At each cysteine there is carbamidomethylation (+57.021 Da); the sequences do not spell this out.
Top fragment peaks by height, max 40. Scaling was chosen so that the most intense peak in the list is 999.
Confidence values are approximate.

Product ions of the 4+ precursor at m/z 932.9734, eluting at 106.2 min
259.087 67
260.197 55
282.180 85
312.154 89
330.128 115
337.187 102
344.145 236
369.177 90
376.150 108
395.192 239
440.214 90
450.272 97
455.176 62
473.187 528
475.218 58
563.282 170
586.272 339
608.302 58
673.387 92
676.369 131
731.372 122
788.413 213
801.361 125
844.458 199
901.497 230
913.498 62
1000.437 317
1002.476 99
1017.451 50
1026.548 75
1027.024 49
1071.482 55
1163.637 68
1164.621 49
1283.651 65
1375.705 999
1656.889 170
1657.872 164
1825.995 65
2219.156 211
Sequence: [Acetyl]-TAEEIQSQAAPVDGAPAPEPAPALPDYVLDENAVLK (prob. 0.90)
Mods: acetylation on the N-terminus; Monoisotopic mass: 3727.8469 Da; Error: +4.7 ppm; Bonds covered: 12 of 35; Taxon: Sordaria macrospora; Order taken from the database: T1-E3, Q6-S7, Q8-A15, P16-A21, P22-L24, P25-D26, Y27-V28, E31-V34, L35-K36
Marked peaks:
259.087 67 n/a
260.197 55 y2
282.180 85 int. PAL
312.154 89 int. PVD
330.128 115 int. AEE
337.187 102 int. APAP
344.145 236 b3
369.177 90 int. PVDG
376.150 108 int. PDY
395.192 239 int. PAPE
440.214 90 int. PVDGA
450.272 97 int. PAPAL
455.176 62 b4-H2O
473.187 528 b4
475.218 58 int. PDYV
563.282 170 int. PAPEPA
586.272 339 b5
608.302 58 n/a
673.387 92 y6
676.369 131 n/a
731.372 122 n/a
788.413 213 y7
801.361 125 b7
844.458 199 n/a
901.497 230 y8
913.498 62 n/a
1000.437 317 n/a
1002.476 99 n/a
1017.451 50 n/a
1026.548 75 n/a
1027.024 49 n/a
1071.482 55 n/a
1163.637 68 y10
1164.621 49 n/a
1283.651 65 n/a
1375.705 999 y12
1656.889 170 y15
1657.872 164 n/a
1825.995 65 n/a
2219.156 211 y21

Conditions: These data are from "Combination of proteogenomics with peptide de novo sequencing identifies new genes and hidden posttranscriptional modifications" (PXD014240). Sampled organism(s): Sordaria macrospora. Recorded for this sample: strain: R19027 (wild type); genotype: wild type; genome: PRJNA391581; material: mycelium; time: 7 days; medium: BMM liquid medium; method: trypsin digestion, pH 8. Digestion enzyme: trypsin.